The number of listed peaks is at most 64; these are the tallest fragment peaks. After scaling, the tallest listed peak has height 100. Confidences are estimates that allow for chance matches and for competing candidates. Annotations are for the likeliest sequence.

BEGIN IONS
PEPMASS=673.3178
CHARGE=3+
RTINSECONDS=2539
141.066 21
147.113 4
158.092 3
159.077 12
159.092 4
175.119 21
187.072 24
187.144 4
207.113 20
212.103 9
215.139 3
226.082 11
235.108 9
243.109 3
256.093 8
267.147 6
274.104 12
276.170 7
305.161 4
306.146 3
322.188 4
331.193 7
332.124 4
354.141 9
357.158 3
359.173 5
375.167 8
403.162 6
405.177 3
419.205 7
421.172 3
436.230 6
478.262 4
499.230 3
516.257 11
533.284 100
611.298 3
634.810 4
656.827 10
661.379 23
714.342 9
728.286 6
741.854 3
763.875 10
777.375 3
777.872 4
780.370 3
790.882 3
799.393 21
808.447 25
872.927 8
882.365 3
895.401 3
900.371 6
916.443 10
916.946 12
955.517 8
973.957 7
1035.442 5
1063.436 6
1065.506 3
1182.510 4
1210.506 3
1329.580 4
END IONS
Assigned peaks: y1 (175.119) | y2 (322.188) | y3 (436.230) | y4 (533.284) | y4++ (267.147) | y5 (661.379) | y5++ (331.193) | y6 (808.447) | y7 (955.517) | y7++ (478.262) | y11++ (714.342) | y12++ (763.875) | y13++ (799.393) | y14++ (872.927) | y15++ (916.443) | y15+++ (611.298) | y16++ (973.957) | b2 (187.072) | b3 (274.104) | b4 (421.172) | b7 (728.286) | b9 (900.371) | b10 (1063.436) | b11 (1210.506) | y1-NH3 (158.092) | y2-NH3 (305.161) | y3-NH3 (419.205) | y4-NH3 (516.257) | y13-NH3++ (790.882) | b3-H2O (256.093) | b4-H2O (403.162) | b9-H2O (882.365) | a2 (159.077) | a10 (1035.442) | a11 (1182.510) | internal-SF-CO (207.113) | internal-PN (212.103) | internal-SF (235.108) | internal-FK (276.170) | internal-SFA (306.146) | internal-PNF (359.173) | y15++ M+1 (916.946)
Leading candidate: ADSFAVDATYFFKPNFR, carrying a sodium ion in place of a proton (+21.982 Da) at an undetermined site
Estimated probability: 0.90

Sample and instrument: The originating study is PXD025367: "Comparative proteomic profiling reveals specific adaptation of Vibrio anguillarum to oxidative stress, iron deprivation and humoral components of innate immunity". Sample: Vibrio anguillarum. The digesting enzyme was trypsin. The spectra come from Q Exactive, and fragmentation was by HCD.